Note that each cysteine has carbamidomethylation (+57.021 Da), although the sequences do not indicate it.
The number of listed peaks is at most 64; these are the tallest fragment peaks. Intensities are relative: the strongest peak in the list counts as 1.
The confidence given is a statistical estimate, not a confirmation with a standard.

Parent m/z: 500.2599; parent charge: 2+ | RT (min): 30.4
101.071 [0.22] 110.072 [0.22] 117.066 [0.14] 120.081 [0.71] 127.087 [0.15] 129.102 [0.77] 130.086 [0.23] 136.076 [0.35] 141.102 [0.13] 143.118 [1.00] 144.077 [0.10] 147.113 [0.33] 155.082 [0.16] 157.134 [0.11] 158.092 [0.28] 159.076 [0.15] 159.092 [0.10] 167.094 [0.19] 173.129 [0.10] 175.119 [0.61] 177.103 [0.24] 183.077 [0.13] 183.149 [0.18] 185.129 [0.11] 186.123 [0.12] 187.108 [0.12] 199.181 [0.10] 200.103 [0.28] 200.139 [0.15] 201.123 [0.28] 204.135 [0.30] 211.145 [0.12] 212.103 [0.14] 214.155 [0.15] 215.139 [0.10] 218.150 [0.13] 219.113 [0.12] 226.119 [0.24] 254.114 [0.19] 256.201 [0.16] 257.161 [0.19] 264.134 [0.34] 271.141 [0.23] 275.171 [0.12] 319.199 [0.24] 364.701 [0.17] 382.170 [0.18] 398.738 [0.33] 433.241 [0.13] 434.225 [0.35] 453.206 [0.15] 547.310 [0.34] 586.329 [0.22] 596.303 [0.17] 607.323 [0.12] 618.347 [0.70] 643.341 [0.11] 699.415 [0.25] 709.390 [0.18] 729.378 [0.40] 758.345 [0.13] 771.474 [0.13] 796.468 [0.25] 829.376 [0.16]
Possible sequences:
#1 (-17.03)-QAAQALDTAK [high]
Mods: cyclisation to pyroglutamate on the N-terminus
Precursor mass error: +2.0 ppm
Intensity explained: 37%
Backbone bonds with an ion: 8 of 9
Residues whose order the peaks leave open: Q1-A2
Assignments: 101.071 Imm-Q | 129.102 y1-18 | 130.086 y1-17 | 147.113 y1 | 155.082 a2 | 183.077 b2 | 200.139 y2-18 | 201.123 y2-17 | 218.150 y2 | 226.119 a3 | 254.114 b3 | 271.141 AAQ internal | 319.199 y3 | 364.701 y7-18^2+ | 382.170 b4 | 434.225 y4 | 453.206 b5 | 547.310 y5 | 618.347 y6 | 729.378 y7-17

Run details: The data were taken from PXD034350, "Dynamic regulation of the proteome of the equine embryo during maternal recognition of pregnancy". The biological material was derived from Equus caballus. Recorded for this sample: material: embryo (conceptus). Enzyme used for proteolysis: trypsin. Which instrument and fragmentation? Q Exactive HF and HCD.